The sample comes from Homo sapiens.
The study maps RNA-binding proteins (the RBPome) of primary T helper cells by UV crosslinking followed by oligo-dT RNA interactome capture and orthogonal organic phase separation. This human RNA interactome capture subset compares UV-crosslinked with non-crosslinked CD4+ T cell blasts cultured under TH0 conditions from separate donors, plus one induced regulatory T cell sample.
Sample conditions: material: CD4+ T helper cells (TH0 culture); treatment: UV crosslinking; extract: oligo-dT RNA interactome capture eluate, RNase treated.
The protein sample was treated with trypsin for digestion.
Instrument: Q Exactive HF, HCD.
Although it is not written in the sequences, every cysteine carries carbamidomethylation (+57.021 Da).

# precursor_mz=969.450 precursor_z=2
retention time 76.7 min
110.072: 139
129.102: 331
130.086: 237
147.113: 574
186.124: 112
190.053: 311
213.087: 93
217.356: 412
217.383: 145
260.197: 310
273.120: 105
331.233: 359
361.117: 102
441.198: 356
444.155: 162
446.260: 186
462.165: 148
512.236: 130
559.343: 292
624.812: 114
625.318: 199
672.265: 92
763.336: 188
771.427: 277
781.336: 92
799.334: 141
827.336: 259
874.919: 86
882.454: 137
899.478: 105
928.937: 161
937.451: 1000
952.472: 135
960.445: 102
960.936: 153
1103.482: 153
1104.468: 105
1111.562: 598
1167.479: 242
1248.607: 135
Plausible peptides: {"(ac)-M(ox)NGTLDHPDQPDLDAIK": "99%"}
Chemical formula: C81H128N22O31S
Intensity explained: 85%
Cleavages seen: 12 of 16
Protein match: CUGBP Elav-like family member 1 (CELF1, Q92879)
Location: 1-17
Neutral mass: 1936.885 Da
Order taken from the database: N2-G3, L5-D6, P8-D9, P11-D12
Fragment annotation:
147.113	y1
260.197	y2
331.233	y3
446.260	y4
559.343	y5
771.427	y7
899.478	y8
1111.562	y10
1248.607	y11
624.812	y11²⁺
874.919	y16²⁺
190.053	b1
361.117	b3
462.165	b4
827.336	b7
1167.479	b10
129.102	y1-H2O
130.086	y1-NH3
882.454	y8-NH3
444.155	b4-H2O
672.265	b6-H2O
763.336	b7-CH4SO
799.334	a7
937.451	precursor-CH4SO²⁺
960.445	precursor-H2O²⁺
960.936	precursor-NH3²⁺
213.087	int. PD
273.120	int. NGT
441.198	int. PDLD
512.236	int. PDLDA
625.318	int. PDLDAI
110.072	Imm-H